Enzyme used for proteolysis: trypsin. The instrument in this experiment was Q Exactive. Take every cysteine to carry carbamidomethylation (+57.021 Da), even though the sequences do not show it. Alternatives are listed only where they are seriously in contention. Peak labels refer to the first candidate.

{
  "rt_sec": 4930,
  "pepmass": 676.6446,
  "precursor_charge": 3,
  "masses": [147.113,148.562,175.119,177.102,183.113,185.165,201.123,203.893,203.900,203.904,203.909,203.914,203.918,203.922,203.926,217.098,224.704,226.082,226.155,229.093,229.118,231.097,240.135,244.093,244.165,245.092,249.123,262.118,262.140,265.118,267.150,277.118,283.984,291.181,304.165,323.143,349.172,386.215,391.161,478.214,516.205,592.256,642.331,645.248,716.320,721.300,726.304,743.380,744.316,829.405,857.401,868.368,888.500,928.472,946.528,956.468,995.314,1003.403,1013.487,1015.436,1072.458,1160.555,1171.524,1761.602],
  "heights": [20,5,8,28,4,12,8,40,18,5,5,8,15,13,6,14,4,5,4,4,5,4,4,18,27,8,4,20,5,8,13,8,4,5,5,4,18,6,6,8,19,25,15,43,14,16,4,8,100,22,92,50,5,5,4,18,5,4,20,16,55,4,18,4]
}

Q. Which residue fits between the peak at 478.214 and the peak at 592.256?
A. Between the peaks lies a gap of 114.042, matching asparagine (N), for which the residue mass is 114.043.

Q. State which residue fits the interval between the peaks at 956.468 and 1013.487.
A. The match is glycine (G): gap 57.019, residue mass 57.021.

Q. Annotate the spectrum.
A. 147.113 = y1+; 201.123 = internal-EV-CO; 226.082 = internal-EN-H2O; 229.118 = internal-EV; 231.097 = y4-NH3++; 244.093 = internal-EN; 249.123 = internal-FE-CO; 262.140 = y2+; 277.118 = internal-FE; 304.165 = internal-VGF; 349.172 = y3+; 391.161 = internal-FEN; 478.214 = y4+; 516.205 = b4+; 592.256 = y5+; 645.248 = b5+; 716.320 = a6+; 721.300 = y6+; 726.304 = b6-H2O+; 744.316 = b6+; 829.405 = a7+; 857.401 = b7+; 868.368 = y7+; 928.472 = a8+; 956.468 = b8+; 1013.487 = b9+; 1015.436 = y8+; 1072.458 = y9+; 1160.555 = b10+; 1171.524 = y10+

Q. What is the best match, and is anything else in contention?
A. ERDDEVIVGFFENESDK (99%)

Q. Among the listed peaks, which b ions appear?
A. b4, b5, b6, b7, b8, b9 and b10.

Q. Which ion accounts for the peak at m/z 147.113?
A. m/z 147.113 corresponds to y1+, i.e. the last residue (K), charge 1+.

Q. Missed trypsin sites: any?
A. missed=1; after R2.

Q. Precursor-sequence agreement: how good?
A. The expected m/z is 676.6446, making the error 0.0 ppm.